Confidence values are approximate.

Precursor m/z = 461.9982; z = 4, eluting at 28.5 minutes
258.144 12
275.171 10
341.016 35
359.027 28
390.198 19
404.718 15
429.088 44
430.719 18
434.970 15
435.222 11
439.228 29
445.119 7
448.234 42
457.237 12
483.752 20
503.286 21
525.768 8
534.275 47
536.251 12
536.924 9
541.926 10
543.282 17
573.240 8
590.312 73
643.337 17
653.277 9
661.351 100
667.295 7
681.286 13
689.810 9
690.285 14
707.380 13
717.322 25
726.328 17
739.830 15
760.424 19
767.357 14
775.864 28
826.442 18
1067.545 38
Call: HK[+57.0215]ITSTTSATVASLDQK
Estimated probability: 35%
Not ruled out: H[+57.0215]KITSTTSATVASLDQK (prob. 20%); [+57.0215]-HKITSTTSATVASLDQK (prob. 15%)
Peak labels (best match): 258.144: y2-NH3, 275.171: y2, 390.198: y3, 404.718: b7-H2O++, 448.234: b13+++, 457.237: b8++, 483.752: b9-H2O++, 503.286: y4, 534.275: b10-H2O++, 543.282: b10++, 590.312: y5, 643.337: y6-H2O, 661.351: y6, 707.380: b6-H2O, 760.424: y7, 826.442: b7, 1067.545: b10-H2O

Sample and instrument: The analysed material came from Solanum tuberosum. Recorded for this sample: material: recombinant protein (GST-StBPA) in vitro kinase reaction; treatment: MBP-StBAK1 kinase domain. The peptides result from digestion with trypsin. Instrument used: Q Exactive.